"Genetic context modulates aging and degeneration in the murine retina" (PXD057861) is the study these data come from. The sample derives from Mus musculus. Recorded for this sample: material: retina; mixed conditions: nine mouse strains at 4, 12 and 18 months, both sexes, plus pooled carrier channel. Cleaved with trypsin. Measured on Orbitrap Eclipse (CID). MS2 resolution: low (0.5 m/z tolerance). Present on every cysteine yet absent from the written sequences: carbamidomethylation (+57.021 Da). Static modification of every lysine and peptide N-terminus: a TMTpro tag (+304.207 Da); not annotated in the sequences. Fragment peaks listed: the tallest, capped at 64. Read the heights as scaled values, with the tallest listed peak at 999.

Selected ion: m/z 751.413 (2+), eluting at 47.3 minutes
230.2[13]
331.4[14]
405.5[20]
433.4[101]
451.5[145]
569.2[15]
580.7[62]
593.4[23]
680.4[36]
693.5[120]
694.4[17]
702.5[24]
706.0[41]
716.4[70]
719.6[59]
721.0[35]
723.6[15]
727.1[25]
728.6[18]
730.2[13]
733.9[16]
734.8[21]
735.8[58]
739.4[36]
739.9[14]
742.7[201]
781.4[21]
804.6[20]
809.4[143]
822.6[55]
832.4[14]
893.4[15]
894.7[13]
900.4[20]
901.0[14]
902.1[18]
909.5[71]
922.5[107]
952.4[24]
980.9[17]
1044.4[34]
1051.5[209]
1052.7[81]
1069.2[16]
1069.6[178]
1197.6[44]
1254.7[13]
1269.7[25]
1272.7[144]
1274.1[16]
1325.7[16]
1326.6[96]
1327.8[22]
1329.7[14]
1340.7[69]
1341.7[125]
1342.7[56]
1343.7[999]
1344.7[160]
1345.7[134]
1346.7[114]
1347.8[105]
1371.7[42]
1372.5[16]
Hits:
* QCSELEK, probability 0.99
Modified residues: only the fixed ones; Elemental formula: C51[13C]14H110N12[15N]4O21S; Calculated monoisotopic mass: 1500.8103 Da; Explained intensity: 34%; From protein: Rootletin (Crocc, Q8CJ40); Taxon: Mus musculus; Precursor neutral mass: 1500.811 Da; Order taken from the database: none
Ions assigned: y1 451.5, y2 580.7, y3 693.5, y4 822.6, y5 909.5, y6 1069.6, b1 433.4, b2 593.4, b3 680.4, b4 809.4, b5 922.5, b6 1051.5, y4-H2O 804.6, a4 781.4, p-H2O++ 742.7, y3 isotope 694.4